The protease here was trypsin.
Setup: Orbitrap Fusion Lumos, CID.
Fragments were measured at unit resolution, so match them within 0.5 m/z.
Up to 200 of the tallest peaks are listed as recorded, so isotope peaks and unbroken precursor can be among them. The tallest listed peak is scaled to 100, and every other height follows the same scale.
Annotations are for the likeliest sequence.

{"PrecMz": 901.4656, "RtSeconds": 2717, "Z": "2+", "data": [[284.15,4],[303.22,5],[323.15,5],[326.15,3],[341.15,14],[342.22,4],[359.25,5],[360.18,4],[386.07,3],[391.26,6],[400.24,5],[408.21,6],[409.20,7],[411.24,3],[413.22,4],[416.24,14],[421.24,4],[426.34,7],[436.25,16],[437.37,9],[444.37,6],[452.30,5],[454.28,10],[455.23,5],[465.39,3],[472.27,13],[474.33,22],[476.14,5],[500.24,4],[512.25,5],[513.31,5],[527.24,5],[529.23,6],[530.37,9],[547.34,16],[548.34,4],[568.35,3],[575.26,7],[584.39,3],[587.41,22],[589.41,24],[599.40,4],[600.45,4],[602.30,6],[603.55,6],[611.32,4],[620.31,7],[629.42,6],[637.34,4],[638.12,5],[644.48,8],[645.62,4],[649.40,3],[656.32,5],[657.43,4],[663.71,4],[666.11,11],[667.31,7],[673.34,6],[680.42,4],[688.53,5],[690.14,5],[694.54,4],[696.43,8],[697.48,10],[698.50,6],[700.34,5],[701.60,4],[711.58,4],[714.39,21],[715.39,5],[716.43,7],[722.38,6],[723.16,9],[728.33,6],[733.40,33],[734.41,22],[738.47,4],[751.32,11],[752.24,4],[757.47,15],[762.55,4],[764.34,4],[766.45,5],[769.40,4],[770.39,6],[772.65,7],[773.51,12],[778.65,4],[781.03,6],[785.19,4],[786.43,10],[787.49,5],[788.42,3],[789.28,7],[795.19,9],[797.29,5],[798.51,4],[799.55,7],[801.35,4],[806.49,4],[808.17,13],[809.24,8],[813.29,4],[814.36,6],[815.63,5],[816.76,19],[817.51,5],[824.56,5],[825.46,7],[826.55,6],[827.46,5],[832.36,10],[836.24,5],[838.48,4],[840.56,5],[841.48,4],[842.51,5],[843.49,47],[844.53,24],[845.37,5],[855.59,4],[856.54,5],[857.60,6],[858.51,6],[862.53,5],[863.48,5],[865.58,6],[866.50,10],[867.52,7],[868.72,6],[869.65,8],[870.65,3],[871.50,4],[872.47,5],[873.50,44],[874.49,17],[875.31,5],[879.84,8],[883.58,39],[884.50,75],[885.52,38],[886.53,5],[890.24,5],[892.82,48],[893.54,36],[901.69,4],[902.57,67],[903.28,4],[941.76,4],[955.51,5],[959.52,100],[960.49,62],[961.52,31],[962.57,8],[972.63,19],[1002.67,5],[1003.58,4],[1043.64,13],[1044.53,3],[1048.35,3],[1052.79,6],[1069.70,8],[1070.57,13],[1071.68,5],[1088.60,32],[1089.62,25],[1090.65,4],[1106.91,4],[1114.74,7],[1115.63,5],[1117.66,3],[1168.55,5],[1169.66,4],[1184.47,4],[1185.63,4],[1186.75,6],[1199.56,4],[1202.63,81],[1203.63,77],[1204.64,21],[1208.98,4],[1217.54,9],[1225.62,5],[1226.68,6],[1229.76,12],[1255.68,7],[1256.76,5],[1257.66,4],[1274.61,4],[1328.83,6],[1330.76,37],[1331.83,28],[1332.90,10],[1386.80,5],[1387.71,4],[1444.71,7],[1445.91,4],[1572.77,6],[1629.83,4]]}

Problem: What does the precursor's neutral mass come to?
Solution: It comes to 1800.917 Da, via (m/z − 1.00728) × 2.

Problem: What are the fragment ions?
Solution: 303.22 (y2), 416.24 (y3), 547.34 (y4), 733.40 (y5), 862.53 (y6), 959.52 (y7), 1088.60 (y8), 1202.63 (y9), 1330.76 (y10), 666.11 (y10 2+), 816.76 (y13 2+), 359.25 (b4), 472.27 (b5), 600.45 (b6), 714.39 (b7), 843.49 (b8), 1069.70 (b10), 1255.68 (b11), 1386.80 (b12), 530.37 (y4-NH3), 716.43 (y5-NH3), 1070.57 (y8-H2O), 341.15 (b4-H2O), 454.28 (b5-H2O), 696.43 (b7-H2O), 697.48 (b7-NH3), 825.46 (b8-H2O), 892.82 (precursor-H2O 2+), 548.34 (y4 13C), 698.50 (b7-NH3 13C), 844.53 (b8 13C), 960.49 (y7 13C), 1071.68 (y8-H2O 13C), 1089.62 (y8 13C), 1203.63 (y9 13C), 1256.76 (b11 13C), 1331.83 (y10 13C), 1387.71 (b12 13C)

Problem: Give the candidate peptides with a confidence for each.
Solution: GISTLKNEPEWMLQR, almost certain, 99%

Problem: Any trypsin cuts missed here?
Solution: Missed cleavages: 1; C-terminal to K6.

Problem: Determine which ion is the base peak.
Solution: You are looking at y7 at m/z 959.52, which corresponds to the last 7 residues (PEWMLQR), charge 1+.

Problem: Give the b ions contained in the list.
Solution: b4, b5, b6, b7, b8, b10, b11 and b12.

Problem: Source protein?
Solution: Fe-S cluster assembly protein SufB (L860_05210, A0A9X5R1B2), residues 55 to 69 (shared; other genes: 1).